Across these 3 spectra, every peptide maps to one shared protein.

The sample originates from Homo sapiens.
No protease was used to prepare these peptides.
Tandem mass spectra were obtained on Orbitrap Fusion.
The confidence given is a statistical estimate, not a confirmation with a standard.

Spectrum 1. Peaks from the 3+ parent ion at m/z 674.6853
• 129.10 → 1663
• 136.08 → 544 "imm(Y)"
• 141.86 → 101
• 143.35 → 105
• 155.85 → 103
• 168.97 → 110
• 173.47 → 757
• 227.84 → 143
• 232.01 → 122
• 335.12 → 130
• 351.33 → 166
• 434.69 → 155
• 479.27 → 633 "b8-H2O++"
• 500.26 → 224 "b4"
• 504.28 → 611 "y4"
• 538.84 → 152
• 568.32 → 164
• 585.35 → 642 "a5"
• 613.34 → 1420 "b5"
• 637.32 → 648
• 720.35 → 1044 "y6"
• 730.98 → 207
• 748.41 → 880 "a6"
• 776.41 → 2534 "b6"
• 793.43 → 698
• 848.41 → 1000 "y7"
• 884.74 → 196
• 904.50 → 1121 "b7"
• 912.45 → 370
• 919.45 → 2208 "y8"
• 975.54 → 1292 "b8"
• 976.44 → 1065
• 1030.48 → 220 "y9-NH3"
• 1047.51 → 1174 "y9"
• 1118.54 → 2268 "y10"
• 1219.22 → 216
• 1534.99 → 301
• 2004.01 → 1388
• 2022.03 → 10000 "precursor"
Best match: RNTQIYKAQAQTDRESL
Estimated probability: 99%

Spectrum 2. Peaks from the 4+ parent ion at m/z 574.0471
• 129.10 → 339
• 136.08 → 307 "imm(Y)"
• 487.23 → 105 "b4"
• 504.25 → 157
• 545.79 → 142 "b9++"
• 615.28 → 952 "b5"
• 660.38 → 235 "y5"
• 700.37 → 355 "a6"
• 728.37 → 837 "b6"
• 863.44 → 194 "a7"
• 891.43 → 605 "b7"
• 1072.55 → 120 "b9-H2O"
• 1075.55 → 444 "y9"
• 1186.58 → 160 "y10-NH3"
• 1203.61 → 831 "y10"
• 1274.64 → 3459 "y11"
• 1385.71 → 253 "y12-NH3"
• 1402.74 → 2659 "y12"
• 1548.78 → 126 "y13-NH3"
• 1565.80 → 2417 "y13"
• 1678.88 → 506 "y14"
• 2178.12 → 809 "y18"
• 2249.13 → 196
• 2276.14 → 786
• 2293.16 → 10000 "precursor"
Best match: DRNTQIYKAQAQTDRESLR
Estimated probability: 99%

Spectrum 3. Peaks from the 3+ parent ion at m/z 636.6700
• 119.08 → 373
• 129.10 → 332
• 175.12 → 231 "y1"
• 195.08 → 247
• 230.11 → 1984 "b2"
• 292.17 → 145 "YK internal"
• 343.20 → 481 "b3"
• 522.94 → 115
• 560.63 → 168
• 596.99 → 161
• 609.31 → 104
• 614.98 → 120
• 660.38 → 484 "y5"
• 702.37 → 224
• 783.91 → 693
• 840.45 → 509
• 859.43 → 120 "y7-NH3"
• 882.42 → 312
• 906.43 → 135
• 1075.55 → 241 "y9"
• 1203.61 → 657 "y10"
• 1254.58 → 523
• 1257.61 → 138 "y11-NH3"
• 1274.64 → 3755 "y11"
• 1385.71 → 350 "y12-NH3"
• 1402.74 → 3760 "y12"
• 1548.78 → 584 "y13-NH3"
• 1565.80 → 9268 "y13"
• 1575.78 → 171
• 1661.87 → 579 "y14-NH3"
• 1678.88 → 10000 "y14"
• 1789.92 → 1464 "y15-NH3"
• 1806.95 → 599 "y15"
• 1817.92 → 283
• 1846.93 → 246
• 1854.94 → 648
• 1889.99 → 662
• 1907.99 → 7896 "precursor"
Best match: TQIYKAQAQTDRESLR
Estimated probability: 99%

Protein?
HLA class I histocompatibility antigen, B alpha chain (HLA-B, P01889).

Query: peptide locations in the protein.
DRNTQIYKAQAQTDRESLR (85-103), RNTQIYKAQAQTDRESL (86-102), TQIYKAQAQTDRESLR (88-103).

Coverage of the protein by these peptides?
19 of 362 amino acid residues (5%).